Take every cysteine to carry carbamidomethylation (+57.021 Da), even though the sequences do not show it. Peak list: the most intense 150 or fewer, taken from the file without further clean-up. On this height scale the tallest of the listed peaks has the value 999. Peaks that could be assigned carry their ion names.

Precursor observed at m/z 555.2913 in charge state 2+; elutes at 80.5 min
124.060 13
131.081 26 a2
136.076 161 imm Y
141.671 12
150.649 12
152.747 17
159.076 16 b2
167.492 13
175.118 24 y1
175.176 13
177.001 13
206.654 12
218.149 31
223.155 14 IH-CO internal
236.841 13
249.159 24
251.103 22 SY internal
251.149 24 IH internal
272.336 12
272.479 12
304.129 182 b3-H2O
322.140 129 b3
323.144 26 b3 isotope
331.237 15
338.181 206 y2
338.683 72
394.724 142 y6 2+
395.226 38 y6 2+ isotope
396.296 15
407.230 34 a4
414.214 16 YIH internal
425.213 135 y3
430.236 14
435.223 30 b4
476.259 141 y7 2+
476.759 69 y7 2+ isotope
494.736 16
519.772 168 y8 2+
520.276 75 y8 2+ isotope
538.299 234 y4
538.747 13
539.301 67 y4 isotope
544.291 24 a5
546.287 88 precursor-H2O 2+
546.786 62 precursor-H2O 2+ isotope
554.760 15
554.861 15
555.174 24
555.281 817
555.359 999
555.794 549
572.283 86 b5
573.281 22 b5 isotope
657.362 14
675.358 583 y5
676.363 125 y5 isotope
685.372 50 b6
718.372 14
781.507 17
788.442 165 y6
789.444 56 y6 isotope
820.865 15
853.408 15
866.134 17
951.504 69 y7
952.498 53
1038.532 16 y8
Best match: ASYIHLSYR 99%
Modified residues: none
Precursor mass error: +1.4 ppm
Share of listed intensity explained: 53%
Bonds covered: 8 of 8
Protein match: 2-isopropylmalate synthase (LEU4, P06208)
Residues: 552-560
Taxon: Saccharomyces cerevisiae
Observed mass: 1108.568 Da
Specificity: one end was not made by the enzyme

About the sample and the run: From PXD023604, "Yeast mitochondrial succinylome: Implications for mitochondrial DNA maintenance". Material from Saccharomyces cerevisiae was analysed. Recorded for this sample: material: mitochondria (mitoplasts); genotype: wild type; extract: anti-succinyllysine enrichment. Cleaved with trypsin. Acquisition: HCD on LTQ Orbitrap Elite.